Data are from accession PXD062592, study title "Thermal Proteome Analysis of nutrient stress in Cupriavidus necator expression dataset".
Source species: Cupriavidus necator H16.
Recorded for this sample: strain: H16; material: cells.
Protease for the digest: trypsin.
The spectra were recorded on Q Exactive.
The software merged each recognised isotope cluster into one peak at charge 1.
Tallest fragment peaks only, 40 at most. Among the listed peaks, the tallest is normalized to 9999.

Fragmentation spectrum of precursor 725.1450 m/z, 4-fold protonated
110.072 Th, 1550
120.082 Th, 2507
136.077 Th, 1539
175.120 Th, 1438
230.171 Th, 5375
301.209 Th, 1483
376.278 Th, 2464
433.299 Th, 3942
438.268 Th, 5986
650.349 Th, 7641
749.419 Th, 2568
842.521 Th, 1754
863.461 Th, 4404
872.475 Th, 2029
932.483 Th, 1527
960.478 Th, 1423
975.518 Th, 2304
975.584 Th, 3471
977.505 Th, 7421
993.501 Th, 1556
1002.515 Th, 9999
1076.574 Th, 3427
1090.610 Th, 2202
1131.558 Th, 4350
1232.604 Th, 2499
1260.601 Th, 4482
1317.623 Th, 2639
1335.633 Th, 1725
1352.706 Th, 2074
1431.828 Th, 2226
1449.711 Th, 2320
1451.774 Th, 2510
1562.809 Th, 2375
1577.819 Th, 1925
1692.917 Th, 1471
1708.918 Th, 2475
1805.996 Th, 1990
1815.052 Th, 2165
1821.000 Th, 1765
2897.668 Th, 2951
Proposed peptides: no confident match